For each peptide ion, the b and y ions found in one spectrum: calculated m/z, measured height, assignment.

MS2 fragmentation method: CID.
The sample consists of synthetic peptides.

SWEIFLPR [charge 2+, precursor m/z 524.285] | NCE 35
175.119[5] y1,272.172[42] y2,274.119[54] b2,323.208[1] y5(2+),385.256[50] y3,387.729[22] y6(2+),
403.161[53] b3,480.769[8] y7(2+),516.245[84] b4,532.324[100] y4,645.408[59] y5,663.314[36] b5,
774.451[79] y6,776.398[38] b6,873.451[3] b7,960.530[1] y7

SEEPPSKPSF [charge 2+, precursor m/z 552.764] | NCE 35
166.086[2] y1,217.082[28] b2,253.118[1] y2,283.153[1] y5(2+),331.679[22] y6(2+),346.124[42] b3,
350.171[15] y3,378.182[1] b7(2+),380.205[37] y7(2+),426.709[4] b8(2+),443.177[3] b4,444.727[13] y8(2+),
470.225[3] b9(2+),478.266[13] y4,509.248[1] y9(2+),540.230[1] b5,565.298[2] y5,627.262[3] b6,
662.351[14] y6,755.357[10] b7,759.404[100] y7,852.410[1] b8,888.446[10] y8,939.442[5] b9

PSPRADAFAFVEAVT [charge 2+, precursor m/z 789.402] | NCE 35
219.134[1] y2,282.145[1] b3,290.171[1] y3,348.177[1] b7(2+),419.214[2] y4,421.711[1] b8(2+),
438.246[1] b4,457.230[1] b9(2+),509.283[1] b5,518.282[3] y5,530.764[8] b10(2+),580.298[12] b11(2+),
624.310[7] b6,644.820[42] b12(2+),665.350[4] y6,680.338[100] b13(2+),695.347[5] b7,697.359[3] y13(2+),
729.872[66] b14(2+),736.388[3] y7,842.416[8] b8,883.456[1] y8,913.453[12] b9,954.493[1] y9,
1060.521[13] b10,1069.520[1] y10,1140.557[1] y11,1159.589[12] b11,1288.632[3] b12,1296.658[1] y12,
1359.669[5] b13,1393.711[1] y13,1458.738[1] b14,1480.743[1] y14

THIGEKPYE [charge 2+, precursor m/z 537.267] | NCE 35
205.113[1] b4(2+),239.114[53] b2,311.124[2] y2,352.198[47] b3,382.208[1] b7(2+),408.177[14] y3,
409.219[5] b4,418.213[1] y7(2+),463.740[20] b8(2+),486.743[19] y8(2+),538.262[1] b5,665.314[4] y5,
666.357[10] b6,722.336[76] y6,763.410[1] b7,835.420[100] y7,926.473[5] b8,972.479[1] y8

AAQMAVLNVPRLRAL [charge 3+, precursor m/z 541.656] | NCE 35
203.139[1] y2,271.140[10] b3,359.240[1] y3,363.243[13] y6(2+),402.181[9] b4,412.777[13] y7(2+),
469.798[31] y8(2+),472.324[1] y4,473.218[15] b5,526.340[34] y9(2+),572.286[10] b6,575.875[45] y10(2+),
576.321[39] b11(2+),611.393[53] y11(2+),628.425[1] y5,632.863[1] b12(2+),676.913[100] y12(2+),685.370[6] b7,
710.914[1] b13(2+),725.478[1] y6,740.943[27] y13(2+),746.432[47] b14(2+),776.461[1] y14(2+),799.413[1] b8,
824.547[1] y7,898.482[2] b9,1051.673[1] y9,1150.742[1] y10

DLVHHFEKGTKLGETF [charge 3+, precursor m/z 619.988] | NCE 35
229.118[11] b2,233.126[1] b4(2+),267.134[7] y2,301.656[1] b5(2+),328.187[3] b3,375.190[2] b6(2+),
396.177[2] y3,398.216[2] y7(2+),439.711[5] b7(2+),453.198[2] y4,465.246[11] b4,490.774[11] y9(2+),
503.759[22] b8(2+),532.270[12] b9(2+),555.295[7] y10(2+),566.282[10] y5,582.793[19] b10(2+),602.305[36] b5,
628.830[8] y11(2+),646.841[4] b11(2+),694.377[8] y6,697.359[52] y12(2+),703.383[7] b12(2+),731.894[6] b13(2+),
749.373[10] b6,765.889[100] y13(2+),795.425[7] y7,796.415[35] b14(2+),815.423[69] y14(2+),846.939[54] b15(2+),
852.446[34] y8,878.416[19] b7,980.541[6] y9,1006.510[2] b8,1063.532[1] b9,1109.584[3] y10,
1164.580[1] b10,1256.652[3] y11,1292.675[1] b11,1393.711[1] y12,1530.770[1] y13

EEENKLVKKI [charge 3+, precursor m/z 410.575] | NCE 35
132.102[1] y1,244.184[1] y4(2+),259.092[1] b2,260.197[2] y2,300.726[3] y5(2+),315.640[1] b5(2+),
364.773[3] y6(2+),372.182[1] b6(2+),388.135[5] b3,388.292[5] y3,421.716[14] b7(2+),421.795[14] y7(2+),
486.316[13] y8(2+),487.360[10] y4,502.178[1] b4,549.811[100] b9(2+),550.837[13] y9(2+),600.444[1] y5,
630.273[1] b5,743.357[1] b6,842.425[1] b7,842.582[1] y7,970.520[1] b8,971.625[1] y8